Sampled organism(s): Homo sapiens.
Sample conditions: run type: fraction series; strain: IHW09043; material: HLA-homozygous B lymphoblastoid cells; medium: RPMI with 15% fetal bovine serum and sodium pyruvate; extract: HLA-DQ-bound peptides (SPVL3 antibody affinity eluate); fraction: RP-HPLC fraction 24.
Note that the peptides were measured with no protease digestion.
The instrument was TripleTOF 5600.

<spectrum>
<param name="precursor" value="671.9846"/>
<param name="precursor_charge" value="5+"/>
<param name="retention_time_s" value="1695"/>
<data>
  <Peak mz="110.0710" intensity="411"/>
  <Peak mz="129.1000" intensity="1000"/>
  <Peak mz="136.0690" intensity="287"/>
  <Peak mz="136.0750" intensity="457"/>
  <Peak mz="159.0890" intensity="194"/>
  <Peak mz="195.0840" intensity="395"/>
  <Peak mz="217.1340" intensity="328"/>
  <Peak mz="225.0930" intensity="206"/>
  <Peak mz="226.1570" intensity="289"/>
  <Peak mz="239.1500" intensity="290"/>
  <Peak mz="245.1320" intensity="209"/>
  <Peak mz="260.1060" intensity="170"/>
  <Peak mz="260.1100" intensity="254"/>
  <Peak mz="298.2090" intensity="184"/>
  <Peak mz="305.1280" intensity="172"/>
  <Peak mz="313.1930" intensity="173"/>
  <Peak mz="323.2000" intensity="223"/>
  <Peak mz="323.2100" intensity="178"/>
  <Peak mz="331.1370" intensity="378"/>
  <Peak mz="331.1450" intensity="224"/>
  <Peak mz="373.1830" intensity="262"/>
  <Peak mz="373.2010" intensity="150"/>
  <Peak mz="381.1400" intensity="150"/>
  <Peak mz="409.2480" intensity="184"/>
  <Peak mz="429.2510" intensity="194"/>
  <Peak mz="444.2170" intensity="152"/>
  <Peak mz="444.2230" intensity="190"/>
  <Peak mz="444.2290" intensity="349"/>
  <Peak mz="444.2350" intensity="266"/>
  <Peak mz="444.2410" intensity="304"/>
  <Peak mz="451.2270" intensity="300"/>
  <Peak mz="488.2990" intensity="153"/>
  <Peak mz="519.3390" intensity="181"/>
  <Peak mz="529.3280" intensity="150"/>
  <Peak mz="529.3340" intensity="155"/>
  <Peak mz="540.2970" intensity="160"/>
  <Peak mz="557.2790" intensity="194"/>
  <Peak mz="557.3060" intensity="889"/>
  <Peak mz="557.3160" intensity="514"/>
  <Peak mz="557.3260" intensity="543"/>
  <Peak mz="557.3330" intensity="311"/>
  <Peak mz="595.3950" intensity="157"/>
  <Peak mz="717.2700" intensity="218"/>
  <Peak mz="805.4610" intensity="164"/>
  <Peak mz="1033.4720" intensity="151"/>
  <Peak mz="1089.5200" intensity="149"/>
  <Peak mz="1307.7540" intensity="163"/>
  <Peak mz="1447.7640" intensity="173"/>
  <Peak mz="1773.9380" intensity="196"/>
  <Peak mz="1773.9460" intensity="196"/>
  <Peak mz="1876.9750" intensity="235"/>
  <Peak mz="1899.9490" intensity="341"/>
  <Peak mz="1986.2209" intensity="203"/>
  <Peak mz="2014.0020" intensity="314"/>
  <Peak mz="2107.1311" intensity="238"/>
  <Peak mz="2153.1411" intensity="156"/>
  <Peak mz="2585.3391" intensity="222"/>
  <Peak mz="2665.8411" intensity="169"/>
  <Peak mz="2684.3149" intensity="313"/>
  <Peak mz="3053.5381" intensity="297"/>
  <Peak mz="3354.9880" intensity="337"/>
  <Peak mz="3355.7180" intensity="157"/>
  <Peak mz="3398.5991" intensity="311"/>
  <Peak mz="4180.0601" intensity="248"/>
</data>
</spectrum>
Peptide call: LESRRERWEQRQQWRRPRLRRLHQ, 60% / KSRSRSRRRHQRKYRRYSRSYSRSR, 15% / something unlisted, 25%
Different peptides fit this precursor.
Peak assignments, taking the likeliest candidate:
- 110.0710: imm H
- 159.0890: imm W
- 557.3060: b8++
- 805.4610: y6-NH3
- 1986.2209: y14
- 2107.1311: b15-H2O
- 2585.3391: y18